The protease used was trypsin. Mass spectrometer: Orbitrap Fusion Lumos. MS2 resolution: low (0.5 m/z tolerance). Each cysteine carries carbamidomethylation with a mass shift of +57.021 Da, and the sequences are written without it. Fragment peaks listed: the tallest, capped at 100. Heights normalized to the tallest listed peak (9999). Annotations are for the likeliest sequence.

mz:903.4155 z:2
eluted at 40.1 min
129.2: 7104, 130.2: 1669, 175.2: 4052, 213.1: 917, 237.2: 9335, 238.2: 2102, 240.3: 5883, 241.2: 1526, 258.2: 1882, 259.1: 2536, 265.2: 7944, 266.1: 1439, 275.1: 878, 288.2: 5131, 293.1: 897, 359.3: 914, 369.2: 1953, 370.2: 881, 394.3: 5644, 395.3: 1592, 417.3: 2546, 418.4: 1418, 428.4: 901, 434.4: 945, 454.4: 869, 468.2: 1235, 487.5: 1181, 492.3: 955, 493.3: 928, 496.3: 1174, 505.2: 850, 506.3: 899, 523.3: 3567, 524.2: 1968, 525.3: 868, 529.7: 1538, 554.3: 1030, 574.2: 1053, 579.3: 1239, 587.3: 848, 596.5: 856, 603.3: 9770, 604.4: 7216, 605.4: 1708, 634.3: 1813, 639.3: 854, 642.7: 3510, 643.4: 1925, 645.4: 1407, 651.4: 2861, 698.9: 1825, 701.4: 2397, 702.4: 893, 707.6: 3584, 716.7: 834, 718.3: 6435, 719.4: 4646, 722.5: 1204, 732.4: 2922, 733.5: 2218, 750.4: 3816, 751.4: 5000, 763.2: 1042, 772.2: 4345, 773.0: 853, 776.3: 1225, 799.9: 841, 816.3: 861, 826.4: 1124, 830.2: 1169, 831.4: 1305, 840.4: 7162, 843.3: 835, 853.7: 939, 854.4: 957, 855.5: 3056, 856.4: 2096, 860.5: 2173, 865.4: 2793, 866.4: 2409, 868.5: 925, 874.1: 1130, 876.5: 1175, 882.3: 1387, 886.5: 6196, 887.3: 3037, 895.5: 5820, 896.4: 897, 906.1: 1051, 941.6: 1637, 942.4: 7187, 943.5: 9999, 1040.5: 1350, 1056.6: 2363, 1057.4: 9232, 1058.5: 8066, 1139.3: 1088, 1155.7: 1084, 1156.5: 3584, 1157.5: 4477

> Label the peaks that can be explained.
603.3	y5+
237.2	a2+
265.2	b2+
394.3	b3+
288.2	y2+
175.2	y1+
750.4	b6+
523.3	b4+
642.7	y11++
732.4	b6-H2O+
651.4	b5+
865.4	b7+
417.3	y3+
1056.6	y9+
634.3	b5-NH3+
941.6	y8+
395.3	b3+ 13C
1155.7	y10+
854.4	y7+
505.2	b4-H2O+

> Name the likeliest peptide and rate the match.
TYEEKVDSHNGEELR 99%

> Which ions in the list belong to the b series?
b2, b3, b4, b5, b6 and b7.

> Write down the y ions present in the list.
y1, y2, y3, y5, y7, y8, y9, y10 and y11.

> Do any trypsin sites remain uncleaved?
Yes, 1; the enzyme did not cut after K5.

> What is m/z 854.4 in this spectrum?
m/z 854.4 corresponds to y7+, i.e. the last 7 residues (HNGEELR), charge 1+.